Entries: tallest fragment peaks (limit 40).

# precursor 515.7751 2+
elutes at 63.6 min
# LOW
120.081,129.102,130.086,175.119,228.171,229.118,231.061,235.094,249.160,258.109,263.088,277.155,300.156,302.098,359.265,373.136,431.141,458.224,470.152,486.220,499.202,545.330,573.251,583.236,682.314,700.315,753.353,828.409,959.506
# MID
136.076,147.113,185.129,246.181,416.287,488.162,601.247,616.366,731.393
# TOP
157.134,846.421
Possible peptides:
- AIDDAEGIVK: 70%
- AIDDAEGLVK: 30%
I/L variants: identical fragment masses.
Neutral mass: 1029.536 Da
Explained peaks (first sequence):
m/z 147.113: y(1)
m/z 246.181: y(2)
m/z 359.265: y(3)
m/z 416.287: y(4)
m/z 545.330: y(5)
m/z 616.366: y(6)
m/z 731.393: y(7)
m/z 846.421: y(8)
m/z 959.506: y(9)
m/z 185.129: b(2)
m/z 300.156: b(3)
m/z 486.220: b(5)
m/z 129.102: y(1)-H2O
m/z 130.086: y(1)-NH3
m/z 228.171: y(2)-H2O
m/z 828.409: y(8)-H2O
m/z 157.134: a(2)
m/z 458.224: a(5)
m/z 229.118: int. ID
m/z 231.061: int. DD
m/z 258.109: int. AEG
m/z 302.098: int. DDA
m/z 373.136: int. DAEG
m/z 431.141: int. DDAE

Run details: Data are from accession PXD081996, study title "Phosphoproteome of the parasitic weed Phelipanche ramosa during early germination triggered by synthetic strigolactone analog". The study examines protein phosphorylation changes in conditioned seeds of the root parasitic weed branched broomrape during early germination induced by the synthetic strigolactone analog rac-GR24. Conditioned seeds were treated with GR24 or water for 30 min and 6 h, and peptides before and after phosphopeptide enrichment were profiled. Only one run is deposited here. Recorded for this sample: organism: Phelipanche ramosa; material: seeds. The proteins were cleaved with trypsin. Fragment spectra were generated by HCD and measured on Orbitrap Exploris 240.